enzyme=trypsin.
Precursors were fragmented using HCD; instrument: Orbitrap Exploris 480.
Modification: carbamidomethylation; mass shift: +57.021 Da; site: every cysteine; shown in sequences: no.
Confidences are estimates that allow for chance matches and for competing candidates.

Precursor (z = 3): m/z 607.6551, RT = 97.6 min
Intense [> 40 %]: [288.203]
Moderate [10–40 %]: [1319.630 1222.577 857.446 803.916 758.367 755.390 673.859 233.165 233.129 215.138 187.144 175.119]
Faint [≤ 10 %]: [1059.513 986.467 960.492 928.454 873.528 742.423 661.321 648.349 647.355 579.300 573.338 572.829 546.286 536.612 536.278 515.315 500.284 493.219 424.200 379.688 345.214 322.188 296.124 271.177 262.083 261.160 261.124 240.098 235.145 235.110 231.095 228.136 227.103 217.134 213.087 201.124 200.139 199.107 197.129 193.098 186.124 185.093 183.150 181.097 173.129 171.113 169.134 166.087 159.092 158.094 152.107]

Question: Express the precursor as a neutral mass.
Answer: The m/z less the proton mass (1.00728), all multiplied by 3, is 1819.943 Da.

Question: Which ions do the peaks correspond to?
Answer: 175.119 y1 | 288.203 y2 | 500.284 y4 | 647.355 y5 | 873.528 y7 | 515.315 y8++ | 572.829 y9++ | 673.859 y11++ | 755.390 y12++ | 803.916 y13++ | 536.278 y13+++ | 215.138 b2 | 158.094 y1-NH3 | 271.177 y2-NH3 | 742.423 y6-H2O | 197.129 b2-H2O | 579.300 b10-NH3++ | 187.144 a2 | 171.113 internal-TP-CO | 181.097 internal-TP-H2O | 185.093 internal-PD-CO | 199.107 internal-TP | 213.087 internal-PD | 233.129 internal-PY-CO | 233.165 internal-IF-CO | 261.124 internal-PY | 261.160 internal-IF | 536.612 y13+++ isotope

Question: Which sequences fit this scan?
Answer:
1. LTPYSDDRLIFPDIR: confident